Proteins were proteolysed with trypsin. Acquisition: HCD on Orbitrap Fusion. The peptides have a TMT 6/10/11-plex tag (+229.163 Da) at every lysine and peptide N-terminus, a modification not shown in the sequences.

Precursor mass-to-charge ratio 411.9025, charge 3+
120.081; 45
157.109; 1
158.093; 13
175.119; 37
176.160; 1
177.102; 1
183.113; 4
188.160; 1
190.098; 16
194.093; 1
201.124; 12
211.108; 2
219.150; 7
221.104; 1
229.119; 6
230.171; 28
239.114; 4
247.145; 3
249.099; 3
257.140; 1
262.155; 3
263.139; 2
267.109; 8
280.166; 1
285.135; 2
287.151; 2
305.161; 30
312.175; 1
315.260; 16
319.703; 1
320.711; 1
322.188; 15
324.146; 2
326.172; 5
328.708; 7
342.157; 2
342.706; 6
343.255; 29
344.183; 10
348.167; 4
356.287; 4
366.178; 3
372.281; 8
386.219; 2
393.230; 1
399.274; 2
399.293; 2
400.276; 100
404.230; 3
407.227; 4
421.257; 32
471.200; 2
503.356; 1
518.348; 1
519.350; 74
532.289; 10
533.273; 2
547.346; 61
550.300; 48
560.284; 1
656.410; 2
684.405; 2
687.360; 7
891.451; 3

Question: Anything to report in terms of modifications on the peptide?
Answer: No reportable modification.

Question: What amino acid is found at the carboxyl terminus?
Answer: Arginine, symbol R.

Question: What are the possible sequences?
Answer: LGFHEVFR - 0.99

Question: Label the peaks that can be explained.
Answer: y1 = 175.119, y2 = 322.188, y3 = 421.257, y4 = 550.300, y5 = 687.360, y5^2 = 344.183, y7 = 891.451, b1 = 343.255, b2 = 400.276, b3 = 547.346, b4 = 684.405, b4^2 = 342.706, b5^2 = 407.227, y1-H2O = 157.109, y1-NH3 = 158.093, y2-NH3 = 305.161, y3-NH3 = 404.230, y4-H2O = 532.289, y4-NH3 = 533.273, a1 = 315.260, a2 = 372.281, a3 = 519.350, a4 = 656.410, int. EV-CO = 201.124, int. EV-H2O = 211.108, int. VF-CO = 219.150, int. EV = 229.119, int. HE-CO = 239.114, int. VF = 247.145, int. HE-H2O = 249.099, int. FH-CO = 257.140, int. HE = 267.109, int. FH = 285.135, int. GFH = 342.157, int. HEV-H2O = 348.167, int. HEV = 366.178, int. GFHE = 471.200, imm(F) = 120.081, intact tag = 230.171

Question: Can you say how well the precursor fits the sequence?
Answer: m/z (calc) = 411.9029; error = -1.0 ppm.

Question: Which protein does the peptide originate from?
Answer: Arylalkylamine N-acetyltransferase 1 (speck, Q94521), residues 228 to 235.

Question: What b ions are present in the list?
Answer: b1, b2, b3, b4 and b5.

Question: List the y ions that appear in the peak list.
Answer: y1, y2, y3, y4, y5 and y7.